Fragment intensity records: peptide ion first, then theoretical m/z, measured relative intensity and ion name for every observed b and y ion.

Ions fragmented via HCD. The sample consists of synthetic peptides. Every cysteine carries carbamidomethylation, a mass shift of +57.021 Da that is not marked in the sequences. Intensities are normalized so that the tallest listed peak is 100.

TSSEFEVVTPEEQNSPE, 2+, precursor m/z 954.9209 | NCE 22
1664.73/7 = b15
1129.50/10 = y10
1030.43/91 = y9
980.46/30 = b9
929.38/100 = y8
879.41/30 = b8
780.34/23 = b7
681.27/9 = b6
332.15/9 = y3
245.11/52 = y2
148.06/3 = y1

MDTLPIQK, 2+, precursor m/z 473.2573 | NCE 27
814.47/48 = y7
699.44/45 = y6
598.39/16 = y5
485.31/100 = y4
461.21/2 = b4
348.12/24 = b3
275.17/13 = y2
247.07/43 = b2
243.16/3 = y4^2
147.11/16 = y1

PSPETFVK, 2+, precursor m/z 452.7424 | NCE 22
807.42/24 = y7
758.37/2 = b7
720.39/100 = y6
659.30/2 = b6
623.34/2 = y5
494.30/3 = y4
411.19/1 = b4
404.22/4 = y7^2
360.70/31 = y6^2
185.09/42 = b2
147.11/4 = y1

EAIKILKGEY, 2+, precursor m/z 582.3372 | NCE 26
982.59/14 = b9
963.59/23 = y8
853.55/6 = b8
850.50/100 = y7
796.53/25 = b7
722.41/78 = y6
668.43/35 = b6
609.32/50 = y5
555.35/34 = b5
517.82/32 = y9^2
496.24/42 = y4
491.80/90 = b9^2
482.30/61 = y8^2
442.27/9 = b4
425.76/24 = y7^2
368.15/13 = y3
314.17/22 = b3
201.09/55 = b2
182.08/51 = y1

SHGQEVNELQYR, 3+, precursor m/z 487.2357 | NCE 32
881.37/16 = b8
822.41/69 = y6
752.33/17 = b7
708.37/40 = y5
638.29/29 = b6
579.32/69 = y4
539.22/100 = b5
466.24/95 = y3
441.19/6 = b8^2
410.18/32 = b4
338.18/34 = y2
319.65/2 = b6^2
290.17/3 = y4^2
282.12/9 = b3
270.11/5 = b5^2
225.10/32 = b2
175.12/21 = y1

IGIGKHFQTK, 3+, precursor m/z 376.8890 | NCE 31
845.46/33 = y7
788.44/5 = y6
660.35/49 = y5
523.29/23 = y4
508.29/100 = y9^2
479.78/17 = y8^2
423.24/51 = y7^2
394.72/7 = y6^2
377.22/7 = b7^2
376.22/14 = y3
330.68/18 = y5^2
248.16/25 = y2
171.11/21 = b2
147.11/46 = y1

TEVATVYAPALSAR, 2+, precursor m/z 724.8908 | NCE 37
1218.68/9 = y12
1119.62/34 = y11
1048.58/40 = y10
947.53/32 = y9
848.46/100 = y8
685.40/33 = y7
614.36/44 = y6
517.31/2 = y5
502.25/3 = b5
446.27/3 = y4
401.20/5 = b4
333.19/3 = y3
330.17/24 = b3
246.16/2 = y2
231.10/87 = b2
175.12/14 = y1

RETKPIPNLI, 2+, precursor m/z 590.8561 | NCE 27
1049.61/1 = b9
936.53/4 = b8
725.43/100 = b6
666.42/6 = y6
612.35/1 = b5
569.37/1 = y5
525.31/74 = b9^2
515.29/13 = b4
468.77/20 = b8^2
456.28/62 = y4
411.75/7 = b7^2
387.20/2 = b3
363.22/2 = b6^2
359.23/2 = y3
286.15/2 = b2
245.19/4 = y2
132.10/4 = y1

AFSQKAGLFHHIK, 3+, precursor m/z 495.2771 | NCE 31
1087.57/4 = b10
1050.62/16 = y9
922.53/40 = y8
851.49/27 = y7
803.44/4 = b8
794.47/6 = y6
706.89/16 = y12^2
690.36/6 = b7
681.38/17 = y5
669.36/2 = b12^2
633.36/100 = y11^2
612.82/3 = b11^2
589.84/4 = y10^2
562.30/2 = b5
544.29/3 = b10^2
534.31/16 = y4
525.81/27 = y9^2
461.77/7 = y8^2
426.25/4 = y7^2
397.74/2 = y6^2
397.26/19 = y3
341.20/8 = y5^2
306.14/3 = b3
267.66/5 = y4^2
260.20/14 = y2
219.11/27 = b2
147.11/31 = y1

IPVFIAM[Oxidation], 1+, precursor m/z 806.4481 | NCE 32
693.36/12 = y6
641.40/8 = b6
570.36/22 = b5
497.24/16 = y4
457.28/100 = b4
350.17/8 = y3
310.21/22 = b3
237.09/39 = y2
211.14/27 = b2
166.05/26 = y1

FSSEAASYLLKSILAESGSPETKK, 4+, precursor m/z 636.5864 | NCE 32
1587.90/3 = y15
1474.81/4 = y14
1346.72/14 = y13
1284.65/4 = b12
1259.68/7 = y12
1146.60/34 = y11
1111.60/7 = y21^2
1047.08/40 = y20^2
1033.52/60 = y10
1011.56/40 = y19^2
976.04/46 = y18^2
962.48/53 = y9
932.52/27 = y17^2
850.99/29 = y16^2
833.44/100 = y8
799.74/21 = b23^3
799.42/16 = y23^3
794.45/31 = y15^2
770.41/28 = y22^3
746.40/68 = y7
741.40/7 = y21^3
737.91/30 = y14^2
698.39/27 = y20^3
689.38/25 = y6
680.29/3 = b7
674.71/19 = y19^3
673.86/13 = y13^2
651.03/8 = y18^3
642.83/2 = b12^2
630.35/7 = y12^2
622.02/2 = y17^3
602.35/79 = y5
599.31/2 = b11^2
593.26/3 = b6
573.80/22 = y11^2
522.22/5 = b5
517.26/22 = y10^2
505.30/4 = y4
481.74/14 = y9^2
451.18/4 = b4
417.22/38 = y8^2
376.26/20 = y3
373.71/6 = y7^2
345.20/9 = y6^2
322.14/4 = b3
301.68/22 = y5^2
275.21/9 = y2
235.11/71 = b2
147.11/7 = y1